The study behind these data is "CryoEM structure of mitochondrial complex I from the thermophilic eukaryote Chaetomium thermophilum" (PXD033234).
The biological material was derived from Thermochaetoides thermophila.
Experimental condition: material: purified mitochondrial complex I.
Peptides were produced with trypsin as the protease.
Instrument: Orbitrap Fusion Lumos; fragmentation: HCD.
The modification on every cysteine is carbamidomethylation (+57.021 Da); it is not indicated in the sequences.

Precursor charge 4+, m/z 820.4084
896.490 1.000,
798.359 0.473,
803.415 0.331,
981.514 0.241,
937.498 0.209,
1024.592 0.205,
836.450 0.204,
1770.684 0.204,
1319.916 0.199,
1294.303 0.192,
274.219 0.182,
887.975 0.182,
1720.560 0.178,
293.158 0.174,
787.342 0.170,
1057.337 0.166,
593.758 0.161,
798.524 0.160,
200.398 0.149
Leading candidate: AGSTDARPSESSTASTTTSSASTLKPPVTQAQR
Confidence: low
Alternatives: none found
Measured neutral mass: 3277.604 Da
Peaks accounted for:
293.16 → y5-H2O²⁺
836.45 → y16²⁺
896.49 → y8
937.50 → y18²⁺
1024.59 → y9